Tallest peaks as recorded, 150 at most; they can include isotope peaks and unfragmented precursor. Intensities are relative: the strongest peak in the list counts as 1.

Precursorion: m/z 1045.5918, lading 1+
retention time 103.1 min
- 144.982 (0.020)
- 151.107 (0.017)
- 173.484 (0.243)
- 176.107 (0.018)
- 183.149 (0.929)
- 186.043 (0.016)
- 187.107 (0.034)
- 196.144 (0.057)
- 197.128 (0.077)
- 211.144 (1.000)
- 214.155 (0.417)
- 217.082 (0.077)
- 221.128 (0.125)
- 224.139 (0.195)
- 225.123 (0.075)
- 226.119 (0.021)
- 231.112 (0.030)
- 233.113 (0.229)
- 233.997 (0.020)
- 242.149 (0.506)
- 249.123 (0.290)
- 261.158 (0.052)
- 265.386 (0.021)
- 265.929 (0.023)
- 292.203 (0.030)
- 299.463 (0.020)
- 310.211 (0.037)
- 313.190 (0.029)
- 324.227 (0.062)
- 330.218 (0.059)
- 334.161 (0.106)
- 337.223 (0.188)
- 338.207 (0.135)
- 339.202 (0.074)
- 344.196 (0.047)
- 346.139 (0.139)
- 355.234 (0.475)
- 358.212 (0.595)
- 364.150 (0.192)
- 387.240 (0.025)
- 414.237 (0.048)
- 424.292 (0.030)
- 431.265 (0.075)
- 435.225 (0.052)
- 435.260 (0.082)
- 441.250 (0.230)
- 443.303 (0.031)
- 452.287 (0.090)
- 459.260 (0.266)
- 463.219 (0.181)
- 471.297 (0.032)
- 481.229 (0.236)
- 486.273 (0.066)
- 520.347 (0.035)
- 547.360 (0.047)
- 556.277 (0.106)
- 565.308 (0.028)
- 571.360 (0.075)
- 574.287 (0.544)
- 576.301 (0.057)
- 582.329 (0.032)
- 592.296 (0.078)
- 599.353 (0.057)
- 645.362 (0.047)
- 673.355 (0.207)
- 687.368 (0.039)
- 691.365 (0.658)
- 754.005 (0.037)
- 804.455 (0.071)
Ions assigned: 214.155 = a2; 233.113 = y2; 242.149 = b2; 324.227 = internal LIP; 334.161 = y3; 346.139 = internal FTD-H2O; 355.234 = b3; 358.212 = internal PIF; 364.150 = internal FTD; 424.292 = a4; 435.260 = b4-NH3; 452.287 = b4; 459.260 = internal PIFT; 463.219 = y4-H2O; 471.297 = internal IPIF; 481.229 = y4; 547.360 = b5-H2O; 574.287 = internal PIFTD; 576.301 = y5-H2O; 673.355 = y6-H2O; 691.365 = y6; 804.455 = y7
Peptide: QLIPIFTDV
Confidence: confident, 99%
Other candidates: none in contention
Elemental formula: C50H80N10O14
Monoisotopic mass: 1044.5855 Da
Mass error: -1.0 ppm
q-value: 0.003
Protein's organism: Homo sapiens

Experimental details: The biological source of the sample is Homo sapiens. HLA-I complexes from SK-N-MC/HLA-A*02:01 cells were immunoprecipitated (bb7.2 then w6/32) and acid-eluted. Peptides were fractionated on monolithic C18 RP-HPLC into pools, then analysed label-free on an Orbitrap Fusion. Undigested sample; no protease applied. Mass spectrometer: Orbitrap Fusion.